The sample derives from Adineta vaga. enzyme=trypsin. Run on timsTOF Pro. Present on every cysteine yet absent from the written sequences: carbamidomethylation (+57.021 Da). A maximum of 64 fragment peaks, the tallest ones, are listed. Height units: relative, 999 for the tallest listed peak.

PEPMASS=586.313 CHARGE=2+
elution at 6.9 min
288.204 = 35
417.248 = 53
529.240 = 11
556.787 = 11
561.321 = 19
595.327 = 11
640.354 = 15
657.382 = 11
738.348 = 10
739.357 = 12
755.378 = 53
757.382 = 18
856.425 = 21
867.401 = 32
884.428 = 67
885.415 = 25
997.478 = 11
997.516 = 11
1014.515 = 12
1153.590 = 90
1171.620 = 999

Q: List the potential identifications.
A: RQQQVDELR
Reliability: 99%

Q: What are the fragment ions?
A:
1171.620	precursor
884.428	b7
417.248	y3
755.378	b6
288.204	y2
867.401	b7-NH3
640.354	b5
997.516	b8
738.348	b6-NH3

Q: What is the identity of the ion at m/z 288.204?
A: The ion at m/z 288.204 is y2, corresponding to the last 2 residues (LR), charge 1+.